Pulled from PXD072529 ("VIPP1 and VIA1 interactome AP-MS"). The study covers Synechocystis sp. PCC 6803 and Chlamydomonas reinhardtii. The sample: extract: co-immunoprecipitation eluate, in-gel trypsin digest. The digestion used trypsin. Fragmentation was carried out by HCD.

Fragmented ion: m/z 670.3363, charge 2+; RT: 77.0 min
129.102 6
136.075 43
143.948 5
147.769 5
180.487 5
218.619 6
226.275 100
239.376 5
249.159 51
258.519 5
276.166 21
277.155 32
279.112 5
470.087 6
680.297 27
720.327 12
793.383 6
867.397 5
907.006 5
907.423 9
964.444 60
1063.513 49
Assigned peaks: 964.444 [y8]; 249.159 [a2]; 1063.513 [y9]; 136.075 [Y immonium]; 277.155 [b2]; 680.297 [y5]; 276.166 [y2]; 907.423 [y7]; 793.383 [y6]
First choice: LYVGNLSW[Oxidation]DTR (confidence 70%) / anything else (confidence 30%)
Observed mass: 1338.658 Da